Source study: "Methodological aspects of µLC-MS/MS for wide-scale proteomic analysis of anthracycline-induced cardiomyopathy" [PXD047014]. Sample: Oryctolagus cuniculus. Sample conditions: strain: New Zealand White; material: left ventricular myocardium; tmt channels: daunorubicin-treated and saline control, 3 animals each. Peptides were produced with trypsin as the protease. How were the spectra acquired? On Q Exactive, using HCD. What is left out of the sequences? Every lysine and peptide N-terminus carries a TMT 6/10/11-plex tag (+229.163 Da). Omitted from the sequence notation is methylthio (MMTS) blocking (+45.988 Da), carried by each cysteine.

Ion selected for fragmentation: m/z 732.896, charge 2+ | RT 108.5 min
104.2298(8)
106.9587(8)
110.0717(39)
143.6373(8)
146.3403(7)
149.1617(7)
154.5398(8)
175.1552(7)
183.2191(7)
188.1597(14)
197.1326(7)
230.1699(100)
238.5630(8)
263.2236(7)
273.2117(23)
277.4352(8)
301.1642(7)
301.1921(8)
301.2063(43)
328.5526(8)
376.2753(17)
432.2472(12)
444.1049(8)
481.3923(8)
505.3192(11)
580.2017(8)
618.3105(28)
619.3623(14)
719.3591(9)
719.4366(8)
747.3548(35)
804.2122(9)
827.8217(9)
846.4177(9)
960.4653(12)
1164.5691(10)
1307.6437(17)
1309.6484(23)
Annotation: 376.28 is y_1 | 505.32 is y_2 | 619.36 is y_3 | 1164.57 is y_8 | 301.21 is b_1 | 432.25 is b_2 | 618.31 is b_4 | 747.35 is b_5 | 846.42 is b_6 | 960.47 is b_7 | 273.21 is a_1 | 719.36 is a_5 | 230.17 is tag ion
First choice: AMADEVNEK
How sure: high
PTMs: only the fixed ones; Elemental formula: C56[13C]8H107N13[15N]2O21S; Bonds covered: 7 of 8